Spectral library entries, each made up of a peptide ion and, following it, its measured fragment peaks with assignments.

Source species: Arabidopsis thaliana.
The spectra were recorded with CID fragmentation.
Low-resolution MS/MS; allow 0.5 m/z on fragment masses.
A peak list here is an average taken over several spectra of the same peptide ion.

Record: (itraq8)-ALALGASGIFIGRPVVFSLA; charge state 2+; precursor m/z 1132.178
376.38 24 b1
383.23 12
489.42 26 b2
560.41 46 b3
636.37 12
673.41 25 b4
730.70 13
732.50 13 y7
766.65 14 b13 2+
801.63 24 b6
802.50 14 b6 13C
850.87 12
864.72 22 b15 2+
870.44 13 y8-H2O or b7-H2O
888.55 31 y8 or b7
914.34 51 b16 2+
927.75 11
944.93 10
945.57 62 y9 or b8
946.62 21
987.52 44 b17 2+
988.17 35
1022.26 36
1023.24 11
1031.04 35 b18 2+
1031.69 29
1032.34 12
1042.73 17
1058.73 43 y10 or b9
1059.78 27
1073.58 12
1078.60 100
1079.41 58
1087.52 32
1088.42 30
1099.42 63
1100.40 25
1113.64 25
1114.51 19
1115.45 12
1122.36 15
1205.70 63 y11
1206.72 28 y11 13C
1318.80 37 y12
1319.92 22 y12 13C
1375.85 40 y13
1376.84 23 y13 13C
1462.87 28 y14
1463.87 33
1531.89 44 b13
1533.09 28
1533.98 28
1590.92 61 y16
1591.82 51 y16 13C
1593.00 21
1704.05 43 y17
1705.06 24 y17 13C
1706.23 11
1775.07 18 y18
1775.98 21 y18 13C
1888.01 18 y19
1889.24 14
1959.43 22
1960.46 29
Reliability: confident

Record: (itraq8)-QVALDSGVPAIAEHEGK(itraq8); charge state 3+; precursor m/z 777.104
369.32 20
433.34 17 b1
451.43 37 y1
508.32 52 y2
532.31 17 b2
539.87 30
605.64 31
619.58 33
628.66 93 y9 2+
637.44 24 y3
663.54 22
716.49 22 b4
717.46 28
737.49 23
741.57 100
742.41 80
743.73 20
746.31 29
747.29 18
748.31 16
750.01 50 y12 2+
762.58 24
763.89 18
767.33 38
768.23 17
817.69 21
831.52 33 b5
832.52 16 b5 13C
839.33 24
847.14 29 b14 2+
885.34 18
889.36 39
890.71 17 y15-H2O 2+ or a6
899.78 20 y15 2+
911.52 25 b15 2+
912.27 40
948.97 21 y16 2+
949.76 23
962.76 17
974.64 31 y6
975.58 32 b7
1002.40 21
1003.42 21
1004.50 45
1005.28 25
1012.97 40
1013.82 74
1014.72 17
1054.59 17
1055.40 24
1056.65 27 b8-H2O
1057.80 20 b8-H2O 13C
1073.80 18
1074.66 88 b8
1075.69 45 b8 13C
1076.62 18
1083.39 31
1092.45 40
1101.73 32
1248.83 17
1255.85 44 y9
1256.78 19 y9 13C
1333.77 18
1409.85 18
Reliability: confident

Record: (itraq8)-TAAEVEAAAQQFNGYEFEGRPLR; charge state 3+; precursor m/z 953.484
299.79 4 y5 2+
388.03 4
438.01 5
548.35 4 b3
598.38 6 y5
612.54 4 y10 2+
677.44 7 b4
776.46 4 b5
870.99 4 y14 2+
874.39 5 y7
905.42 10 b6
906.62 7
916.72 5
917.46 6
933.45 4
938.86 5
939.81 6
941.77 14
942.41 26 y16 2+
977.56 11 y17 2+
978.23 16
1042.28 10 y18 2+
1043.29 4
1047.70 6 b8
1091.56 8 y19 2+
1092.23 17
1093.22 4
1098.59 4
1118.76 4 b9
1147.21 7
1148.31 6
1156.35 10 y20 2+
1157.18 6
1191.91 25 y21 2+
1192.82 14
1227.43 33 y22 2+
1228.30 16
1229.26 6
1256.41 4
1269.04 13
1269.96 11
1277.98 100 b21-NH3 2+
1278.65 36
1279.29 17
1310.92 4
1311.92 4
1318.40 5
1319.49 9
1320.37 14
1321.18 9
1338.56 5
1339.45 10
1342.51 4
1347.40 16
1348.21 10
1348.97 12
1350.36 5
1352.47 4
1355.51 6
1356.57 18
1357.45 17
1358.27 5
1359.52 5
1360.47 4
Reliability: confident

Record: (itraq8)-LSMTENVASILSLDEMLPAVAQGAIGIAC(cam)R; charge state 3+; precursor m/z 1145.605
406.26 26 y3
576.29 73 y5
642.42 14 y13 2+
689.38 32 y6
708.45 9
766.79 14
817.54 15 y8
823.42 10
824.11 14
829.28 9 y16 2+
945.53 24 y9
946.38 11 y9 13C
954.40 32 b15 2+
955.30 9
1016.55 51 y10
1017.46 15 y10 13C
1020.27 60 b16 2+
1062.33 10
1076.69 100 b17 2+
1077.55 13
1079.69 23 b7
1080.60 15 b7 13C
1090.12 12
1091.26 13
1101.20 11
1115.37 10
1129.27 9
1196.58 18
1197.69 10
1210.08 27 b20 2+
1210.90 22
1214.05 9
1246.01 18 b21 2+
1253.81 11
1270.08 12
1283.70 100 y13
1284.85 59 y13 13C
1332.68 15 b10-H2O
1338.74 14
1351.60 10
1367.78 13
1373.66 16 b24 2+
1374.63 19
1396.70 16 y14
1397.78 15 y14 13C
1418.92 11
1430.05 56 b25 2+
1430.87 49
1431.81 11
1458.79 14 b26 2+
1463.80 39 b11
1465.00 27 b11 13C
1482.95 9
1515.08 30 b27 2+
1516.04 94
1551.15 31 b28 2+
1566.89 15
1607.14 12
1609.98 9
1621.82 12 b29-H2O 2+
1645.91 16 b13-H2O
1663.99 22 b13
1664.92 16 b13 13C
1779.06 11 b14
Reliability: confident